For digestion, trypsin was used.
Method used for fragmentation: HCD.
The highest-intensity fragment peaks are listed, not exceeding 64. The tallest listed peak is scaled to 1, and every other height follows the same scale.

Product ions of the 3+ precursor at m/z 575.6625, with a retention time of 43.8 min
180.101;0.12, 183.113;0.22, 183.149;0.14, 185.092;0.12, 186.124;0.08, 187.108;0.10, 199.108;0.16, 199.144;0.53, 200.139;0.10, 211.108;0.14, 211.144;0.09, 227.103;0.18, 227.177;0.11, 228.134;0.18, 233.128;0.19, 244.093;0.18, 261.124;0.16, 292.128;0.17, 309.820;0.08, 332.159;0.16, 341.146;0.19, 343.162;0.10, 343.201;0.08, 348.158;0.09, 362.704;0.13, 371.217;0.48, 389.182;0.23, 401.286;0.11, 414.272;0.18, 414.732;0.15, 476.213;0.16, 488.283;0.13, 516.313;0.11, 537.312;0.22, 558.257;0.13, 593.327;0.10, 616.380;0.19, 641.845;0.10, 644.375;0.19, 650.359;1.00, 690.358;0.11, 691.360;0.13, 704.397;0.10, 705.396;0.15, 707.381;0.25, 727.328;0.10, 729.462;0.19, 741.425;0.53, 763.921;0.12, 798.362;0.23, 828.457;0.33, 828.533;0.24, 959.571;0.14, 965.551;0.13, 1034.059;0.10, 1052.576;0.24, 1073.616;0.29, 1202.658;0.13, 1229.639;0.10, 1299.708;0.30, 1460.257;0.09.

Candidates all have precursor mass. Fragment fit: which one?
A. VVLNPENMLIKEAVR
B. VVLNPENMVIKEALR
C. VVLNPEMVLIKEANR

B
b and y ions matched to peaks: 10 for A, 13 for B and 8 for C.

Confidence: almost certain, 99%
Annotation: 488.283 y4, 616.380 y5, 729.462 y6, 828.533 y7, 959.571 y8, 1073.616 y9, 537.312 y9^2, 1202.658 y10, 1299.708 y11, 650.359 y11^2, 707.381 y12^2, 763.921 y13^2, 199.144 b2, 641.845 y11-NH3^2, 341.146 int NPE